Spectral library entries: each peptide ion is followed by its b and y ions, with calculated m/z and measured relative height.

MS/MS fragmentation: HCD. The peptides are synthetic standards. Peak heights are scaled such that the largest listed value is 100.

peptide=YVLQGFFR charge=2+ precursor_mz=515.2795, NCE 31
175.1190	13	y1
263.1390	45	b2
322.1874	5	y2
327.6715	1	y5++
376.2231	4	b3
384.2136	5	y6++
433.7478	1	y7++
469.2558	2	y3
504.2816	1	b4
526.2772	49	y4
654.3358	44	y5
708.3715	1	b6
767.4199	100	y6
866.4883	11	y7

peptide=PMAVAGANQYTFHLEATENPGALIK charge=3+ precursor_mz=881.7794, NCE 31
147.1128	65	y1
187.1441	11	y3++
229.1005	99	b2
260.1969	12	y2
300.1376	100	b3
373.2809	17	y3
399.2061	54	b4
444.3181	2	y4
501.3395	3	y5
527.2646	4	b6
598.3018	16	b7
598.3923	27	y6
694.8244	8	b13++
696.8777	8	y13++
712.3447	8	b8
712.4352	7	y7
751.3665	4	b14++
815.8878	17	b15++
840.4033	5	b9
841.4778	4	y8
942.5255	8	y9
966.4967	3	y17++
1013.5626	23	y10
1023.5182	25	y18++
1059.0367	8	y19++
1087.5475	8	y20++
1100.5100	5	b21++
1104.5143	9	b11
1123.0660	12	y21++
1142.6052	26	y11
1172.6002	2	y22++
1208.1188	2	y23++
1251.5826	1	b12
1255.6892	21	y12
1273.6390	33	y24++
1392.7482	14	y13
1539.8165	4	y14
1640.8643	6	y15

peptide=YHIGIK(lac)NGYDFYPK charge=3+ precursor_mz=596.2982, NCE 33
147.1128	22	y1
244.1656	100	y2
301.1295	65	b2
392.7213	2	b6++
407.2289	19	y3
414.2136	33	b3
471.2350	37	b4
478.2534	3	b8++
554.2973	17	y4
584.3191	41	b5
669.3243	31	y5
784.4352	11	b6
832.3876	9	y6
889.4091	18	y7
898.4781	2	b7
955.4996	6	b8
1003.4520	20	y8
1233.5898	2	b10
1380.6583	1	b11